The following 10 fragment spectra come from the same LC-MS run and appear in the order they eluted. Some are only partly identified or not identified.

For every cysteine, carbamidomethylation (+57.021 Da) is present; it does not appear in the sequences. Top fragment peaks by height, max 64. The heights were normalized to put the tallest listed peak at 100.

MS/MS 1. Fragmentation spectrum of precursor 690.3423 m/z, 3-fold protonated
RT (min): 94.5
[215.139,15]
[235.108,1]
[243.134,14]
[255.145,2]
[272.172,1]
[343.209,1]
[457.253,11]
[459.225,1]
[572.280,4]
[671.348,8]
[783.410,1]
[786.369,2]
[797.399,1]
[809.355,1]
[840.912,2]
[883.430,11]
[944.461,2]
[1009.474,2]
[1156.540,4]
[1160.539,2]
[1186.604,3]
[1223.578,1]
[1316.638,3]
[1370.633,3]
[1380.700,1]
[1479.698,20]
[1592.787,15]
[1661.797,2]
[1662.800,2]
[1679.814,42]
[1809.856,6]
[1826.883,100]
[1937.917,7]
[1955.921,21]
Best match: LEFSIYRYNPDVDNAPR
Assignment confidence: 99%
Also possible: nothing close
Fragment ions:
1826.883  y15
1679.814  y14
1955.921  y16
1479.698  y12
1592.787  y13
215.139  a2
243.134  b2
883.430  y8
457.253  y4
671.348  y6
1937.917  y16-H2O
1809.856  y15-NH3
572.280  y5
1316.638  y11
1160.539  y10
1662.800  y14-NH3
786.369  y7
1661.797  y14-H2O
255.145  y2-NH3
343.209  y3
459.225  b4-H2O
272.172  y2
235.108  int. FS

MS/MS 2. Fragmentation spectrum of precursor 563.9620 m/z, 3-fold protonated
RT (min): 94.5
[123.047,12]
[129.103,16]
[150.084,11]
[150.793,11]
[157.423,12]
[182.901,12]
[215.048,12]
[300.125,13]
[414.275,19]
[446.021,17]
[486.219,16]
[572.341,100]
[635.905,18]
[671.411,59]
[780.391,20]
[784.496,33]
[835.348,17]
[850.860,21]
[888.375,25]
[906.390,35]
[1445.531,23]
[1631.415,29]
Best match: YTDTPAGEALVSAGPKL
Assignment confidence: 90%
Also possible: nothing close
Fragment ions:
572.341  y6
671.411  y7
906.390  b9
784.496  y8
888.375  b9-H2O
414.275  y4
835.348  b8

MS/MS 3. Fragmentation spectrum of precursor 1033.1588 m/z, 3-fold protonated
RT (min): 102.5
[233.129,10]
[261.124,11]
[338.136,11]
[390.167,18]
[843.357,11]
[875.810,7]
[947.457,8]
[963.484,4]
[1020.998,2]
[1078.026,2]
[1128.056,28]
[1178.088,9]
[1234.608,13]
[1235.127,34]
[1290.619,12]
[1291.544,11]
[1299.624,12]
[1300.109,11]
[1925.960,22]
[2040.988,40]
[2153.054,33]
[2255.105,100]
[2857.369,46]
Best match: (-17.03)-QEPYENVTLDVEEQHQGSVMQALGERK
Assignment confidence: 60%
Also possible: nothing close
Fragment ions:
2255.105  y20
2857.369  y25
2040.988  y18
1128.056  y20++
1925.960  y17
390.167  int. EPY
1234.608  y22++
1290.619  y23-NH3++
338.136  b3
261.124  int. PY
843.357  b7
233.129  int. PY-CO
963.484  y17++
1020.998  y18++

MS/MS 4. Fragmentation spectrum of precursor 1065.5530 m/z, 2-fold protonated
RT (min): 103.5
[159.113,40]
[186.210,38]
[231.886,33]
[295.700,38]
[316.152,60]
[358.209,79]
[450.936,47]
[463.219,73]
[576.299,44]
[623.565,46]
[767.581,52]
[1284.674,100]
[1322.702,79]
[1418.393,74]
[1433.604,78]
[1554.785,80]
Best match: SVEFIAAQGVEHLYEVGPGK
Assignment confidence: 90%
Also possible: nothing close
Fragment ions:
1284.674  y12
1554.785  y15
358.209  y4
463.219  b4
316.152  b3
576.299  b5
159.113  a2

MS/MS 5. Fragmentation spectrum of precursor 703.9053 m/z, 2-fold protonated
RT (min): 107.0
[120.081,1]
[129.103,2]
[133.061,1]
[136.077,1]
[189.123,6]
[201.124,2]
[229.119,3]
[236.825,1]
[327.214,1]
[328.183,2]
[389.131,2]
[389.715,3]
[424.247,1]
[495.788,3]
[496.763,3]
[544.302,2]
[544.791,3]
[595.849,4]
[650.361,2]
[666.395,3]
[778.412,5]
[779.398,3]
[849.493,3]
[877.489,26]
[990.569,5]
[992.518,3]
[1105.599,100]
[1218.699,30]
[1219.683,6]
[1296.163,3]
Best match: IGRPPEQVLDILG
Assignment confidence: 99%
Also possible: nothing close
Fragment ions:
1105.599  b10
1218.699  b11
877.489  b8
189.123  y2
1219.683  y11-NH3
778.412  b7
990.569  b9
849.493  a8
389.715  b7++
666.395  b12++
495.788  b9++
544.791  b10-NH3++
229.119  int. LD
544.302  b10-H2O++
201.124  int. LD-CO
650.361  b6
327.214  b3

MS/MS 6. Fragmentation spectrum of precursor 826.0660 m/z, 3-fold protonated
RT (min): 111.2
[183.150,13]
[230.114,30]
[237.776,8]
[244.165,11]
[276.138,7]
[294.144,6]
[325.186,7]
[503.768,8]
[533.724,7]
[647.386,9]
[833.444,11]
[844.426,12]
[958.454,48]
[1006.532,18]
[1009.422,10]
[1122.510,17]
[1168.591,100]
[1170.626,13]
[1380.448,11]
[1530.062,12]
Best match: DNDMKELYLWPINADQQGTPK
Assignment confidence: 90%
Also possible: nothing close
Fragment ions:
1168.591  y11
958.454  y9
1122.510  b9
244.165  y2
1009.422  b8
325.186  int. PIN

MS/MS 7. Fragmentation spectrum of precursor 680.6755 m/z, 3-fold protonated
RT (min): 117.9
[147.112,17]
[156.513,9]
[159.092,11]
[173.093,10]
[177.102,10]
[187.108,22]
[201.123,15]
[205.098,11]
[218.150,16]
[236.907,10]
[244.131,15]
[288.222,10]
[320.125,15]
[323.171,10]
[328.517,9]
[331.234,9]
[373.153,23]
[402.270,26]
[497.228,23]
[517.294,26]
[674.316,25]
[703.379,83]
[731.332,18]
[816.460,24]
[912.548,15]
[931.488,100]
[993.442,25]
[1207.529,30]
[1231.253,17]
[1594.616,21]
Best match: QGDKYVGFDVDLWDAIAK
Assignment confidence: 90%
Also possible: nothing close
Fragment ions:
931.488  y8
703.379  y6
1207.529  b11-NH3
402.270  y4
517.294  y5
674.316  b6-NH3
816.460  y7
373.153  int. WDA
731.332  b7-NH3
147.112  y1
218.150  y2
201.123  y2-NH3
320.125  int. GFD
244.131  int. DK
159.092  immonium W
205.098  int. GF
177.102  int. GF-CO
331.234  y3

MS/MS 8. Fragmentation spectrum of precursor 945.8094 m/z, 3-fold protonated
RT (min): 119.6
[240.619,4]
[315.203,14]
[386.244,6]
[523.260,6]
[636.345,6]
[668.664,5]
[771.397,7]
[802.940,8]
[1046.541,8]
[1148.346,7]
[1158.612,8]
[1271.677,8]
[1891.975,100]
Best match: VSVGDKTETGALIMIFDSAEGAADAAPAK
Assignment confidence: 60%
Also possible: nothing close
Fragment ions:
315.203  y3
1271.677  b13
1158.612  b12
771.397  y9
523.260  b11++
386.244  y4
636.345  b13++

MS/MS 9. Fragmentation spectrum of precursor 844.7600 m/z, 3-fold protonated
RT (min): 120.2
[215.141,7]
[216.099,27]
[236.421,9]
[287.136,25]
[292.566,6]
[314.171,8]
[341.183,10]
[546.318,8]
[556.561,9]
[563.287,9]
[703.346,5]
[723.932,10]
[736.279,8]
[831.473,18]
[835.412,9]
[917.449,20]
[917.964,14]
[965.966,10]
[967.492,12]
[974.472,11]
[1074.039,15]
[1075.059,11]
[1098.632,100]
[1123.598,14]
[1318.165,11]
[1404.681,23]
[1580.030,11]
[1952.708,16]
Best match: TNAVDVVLMDMNMPGIGGLEATRK
Assignment confidence: 90%
Also possible: nothing close
Fragment ions:
1098.632  y11
216.099  b2
287.136  b3
917.449  y17++
831.473  y8
1074.039  y20++
314.171  int. VDV

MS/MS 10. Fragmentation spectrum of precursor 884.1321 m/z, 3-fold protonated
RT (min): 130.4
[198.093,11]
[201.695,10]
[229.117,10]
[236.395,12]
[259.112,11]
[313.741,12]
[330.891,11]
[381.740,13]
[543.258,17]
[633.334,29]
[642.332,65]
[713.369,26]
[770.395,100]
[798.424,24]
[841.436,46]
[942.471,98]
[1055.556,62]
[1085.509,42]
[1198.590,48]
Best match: TGVDANAIDEVILGQVLTAGAGQNPAR
Assignment confidence: 90%
Also possible: nothing close
Fragment ions:
770.395  y8
942.471  y10
642.332  y6
1055.556  y11
1198.590  b12
841.436  y9
1085.509  b11
633.334  y13-NH3++
713.369  y7
798.424  y24+++
229.117  int. ID

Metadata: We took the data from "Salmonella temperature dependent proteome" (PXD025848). Sample from Salmonella enterica subsp. enterica serovar Typhimurium str. 14028S. Sample details: strain: 14028s (NCTC 12023); genotype: wild type; material: whole cell lysate; treatment: growth temperature 20 °C; medium: LB medium. Enzyme: trypsin. Data were collected on Q Exactive.